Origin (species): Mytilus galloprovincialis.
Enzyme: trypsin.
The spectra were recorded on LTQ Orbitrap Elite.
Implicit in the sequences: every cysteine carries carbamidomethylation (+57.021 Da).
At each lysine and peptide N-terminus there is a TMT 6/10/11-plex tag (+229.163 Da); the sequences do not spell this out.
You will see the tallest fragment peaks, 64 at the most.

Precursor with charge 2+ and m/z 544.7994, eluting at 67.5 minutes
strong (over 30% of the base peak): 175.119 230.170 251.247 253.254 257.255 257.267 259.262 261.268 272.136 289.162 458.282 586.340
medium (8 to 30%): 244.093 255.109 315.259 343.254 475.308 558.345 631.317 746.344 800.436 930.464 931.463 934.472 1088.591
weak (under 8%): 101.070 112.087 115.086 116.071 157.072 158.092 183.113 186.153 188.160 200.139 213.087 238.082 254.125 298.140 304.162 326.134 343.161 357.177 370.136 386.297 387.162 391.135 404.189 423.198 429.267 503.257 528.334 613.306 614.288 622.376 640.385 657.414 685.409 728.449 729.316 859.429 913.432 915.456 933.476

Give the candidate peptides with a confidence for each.
LDQVDNR
Certainty: 0.99
Other possibilities: nothing close

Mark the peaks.
175.12 y_1, 289.16 y_2, 404.19 y_3, 503.26 y_4, 631.32 y_5, 746.34 y_6, 343.25 b_1, 458.28 b_2, 586.34 b_3, 685.41 b_4, 800.44 b_5, 158.09 y_1-NH3, 272.14 y_2-NH3, 387.16 y_3-NH3, 613.31 y_5-H2O, 614.29 y_5-NH3, 729.32 y_6-NH3, 315.26 a_1, 558.35 a_3, 657.41 a_4, 1088.59 prec, 244.09 int. DQ, 343.16 int. DQV, 101.07 imm Q, 112.09 imm R-NH3, 230.17 whole tag

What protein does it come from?
Uncharacterized protein (MGAL_10B050894, A0A8B6H2S7), residues 137 to 143 (not unique: other genes encoding it, 1).

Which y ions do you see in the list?
y1, y2, y3, y4, y5 and y6.

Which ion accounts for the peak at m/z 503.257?
The peak at m/z 503.257 belongs to y_4, i.e. the last 4 residues (VDNR), charge 1+.